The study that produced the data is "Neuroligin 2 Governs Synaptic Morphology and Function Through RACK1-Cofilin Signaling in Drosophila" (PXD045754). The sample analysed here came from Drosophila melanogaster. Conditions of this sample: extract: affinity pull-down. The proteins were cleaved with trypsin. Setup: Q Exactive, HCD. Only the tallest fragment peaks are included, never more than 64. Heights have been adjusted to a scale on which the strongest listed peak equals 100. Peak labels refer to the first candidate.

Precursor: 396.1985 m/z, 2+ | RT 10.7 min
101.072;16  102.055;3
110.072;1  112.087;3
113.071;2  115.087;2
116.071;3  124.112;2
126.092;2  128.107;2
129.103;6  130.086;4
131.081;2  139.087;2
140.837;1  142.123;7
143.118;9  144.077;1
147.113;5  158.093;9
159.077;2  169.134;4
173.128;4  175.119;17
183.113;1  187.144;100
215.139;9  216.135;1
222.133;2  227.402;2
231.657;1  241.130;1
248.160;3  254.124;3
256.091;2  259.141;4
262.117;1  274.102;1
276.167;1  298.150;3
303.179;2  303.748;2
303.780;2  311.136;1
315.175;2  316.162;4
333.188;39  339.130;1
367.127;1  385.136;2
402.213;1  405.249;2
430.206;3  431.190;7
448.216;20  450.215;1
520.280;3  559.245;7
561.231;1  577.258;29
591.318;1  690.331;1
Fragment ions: 175.12 [y1], 276.17 [y2], 333.19 [y3], 448.22 [y4], 577.26 [y5], 215.14 [b2], 158.09 [y1-NH3], 259.14 [y2-NH3], 315.18 [y3-H2O], 316.16 [y3-NH3], 430.21 [y4-H2O], 431.19 [y4-NH3], 559.25 [y5-H2O], 187.14 [a2], 131.08 [internal GT-CO], 159.08 [internal GT], 256.09 [internal N[+0.9840]GT-H2O], 274.10 [internal N[+0.9840]GT], 102.06 [imm. E], 112.09 [imm. R-NH3]
Top candidate: TLEN[+0.9840]GTR (confident, 99%)
Elemental formula: C31H54N10O14; Error: +0.4 ppm